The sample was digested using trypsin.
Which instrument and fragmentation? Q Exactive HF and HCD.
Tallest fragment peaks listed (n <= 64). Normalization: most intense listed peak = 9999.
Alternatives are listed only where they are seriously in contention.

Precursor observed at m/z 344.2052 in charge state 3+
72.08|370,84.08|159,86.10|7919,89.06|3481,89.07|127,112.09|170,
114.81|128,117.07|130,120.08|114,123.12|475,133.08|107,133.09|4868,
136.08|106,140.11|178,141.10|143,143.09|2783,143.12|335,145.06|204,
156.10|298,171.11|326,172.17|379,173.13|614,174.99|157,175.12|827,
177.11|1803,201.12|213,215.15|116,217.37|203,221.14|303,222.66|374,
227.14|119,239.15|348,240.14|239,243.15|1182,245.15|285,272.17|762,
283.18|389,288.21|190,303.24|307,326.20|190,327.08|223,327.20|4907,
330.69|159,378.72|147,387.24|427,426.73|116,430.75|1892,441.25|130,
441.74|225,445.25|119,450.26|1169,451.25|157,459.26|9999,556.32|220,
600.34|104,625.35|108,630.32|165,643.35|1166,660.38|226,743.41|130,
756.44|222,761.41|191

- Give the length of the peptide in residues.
  9 amino acid residues.

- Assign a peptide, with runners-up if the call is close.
  LGSLSERLR (firm, 99%)

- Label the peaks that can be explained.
  175.12: y(1) | 288.21: y(2) | 222.66: y(3)^2+ | 660.38: y(5) | 330.69: y(5)^2+ | 387.24: y(6)^2+ | 430.75: y(7)^2+ | 459.26: y(8)^2+ | 171.11: b(2) | 743.41: b(7) | 556.32: y(4)-17 | 643.35: y(5)-17 | 756.44: y(6)-17 | 378.72: y(6)-17^2+ | 450.26: y(8)-18^2+ | 240.14: b(3)-18 | 143.12: a(2) | 117.07: internal GS-28 | 145.06: internal GS | 173.13: internal SL-28 | 201.12: internal SL | 86.10: L/I immonium | 112.09: R-17 immonium